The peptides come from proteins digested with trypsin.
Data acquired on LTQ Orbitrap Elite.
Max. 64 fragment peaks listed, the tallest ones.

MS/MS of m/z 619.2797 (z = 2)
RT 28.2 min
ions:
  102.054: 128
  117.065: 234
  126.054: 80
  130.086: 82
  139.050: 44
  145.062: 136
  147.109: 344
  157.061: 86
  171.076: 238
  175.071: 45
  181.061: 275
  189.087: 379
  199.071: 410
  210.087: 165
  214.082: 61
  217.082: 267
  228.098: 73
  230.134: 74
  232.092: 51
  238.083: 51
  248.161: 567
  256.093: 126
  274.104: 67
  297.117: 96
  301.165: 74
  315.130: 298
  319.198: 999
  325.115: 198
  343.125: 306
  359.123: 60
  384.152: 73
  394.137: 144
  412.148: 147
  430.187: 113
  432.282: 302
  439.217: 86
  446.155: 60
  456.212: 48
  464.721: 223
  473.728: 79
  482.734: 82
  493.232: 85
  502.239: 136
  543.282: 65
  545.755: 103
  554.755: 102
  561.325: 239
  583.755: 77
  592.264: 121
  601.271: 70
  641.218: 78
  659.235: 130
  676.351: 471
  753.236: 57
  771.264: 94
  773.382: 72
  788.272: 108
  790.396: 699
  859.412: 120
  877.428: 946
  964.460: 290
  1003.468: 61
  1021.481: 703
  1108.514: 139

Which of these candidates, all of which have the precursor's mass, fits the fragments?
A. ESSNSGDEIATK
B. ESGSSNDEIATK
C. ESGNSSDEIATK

Best fit: B

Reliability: 99%
Identified fragments:
m/z 102.054: a1
m/z 117.065: SG-CO internal
m/z 130.086: y1-NH3
m/z 145.062: SG internal
m/z 157.061: SS-H2O internal
m/z 175.071: SS internal
m/z 189.087: a2
m/z 199.071: b2-H2O
m/z 214.082: SGS-H2O internal
m/z 217.082: b2
m/z 232.092: SGS internal
m/z 248.161: y2
m/z 256.093: b3-H2O
m/z 274.104: b3
m/z 319.198: y3
m/z 343.125: b4-H2O
m/z 359.123: NDE internal
m/z 432.282: y4
m/z 439.217: y8(2+)
m/z 446.155: SNDE internal
m/z 473.728: y9-H2O(2+)
m/z 482.734: y9(2+)
m/z 502.239: y10-H2O(2+)
m/z 545.755: y11-H2O(2+)
m/z 554.755: y11(2+)
m/z 561.325: y5
m/z 676.351: y6
m/z 788.272: b8-H2O
m/z 790.396: y7
m/z 859.412: y8-H2O
m/z 877.428: y8
m/z 964.460: y9
m/z 1003.468: y10-H2O
m/z 1021.481: y10
m/z 1108.514: y11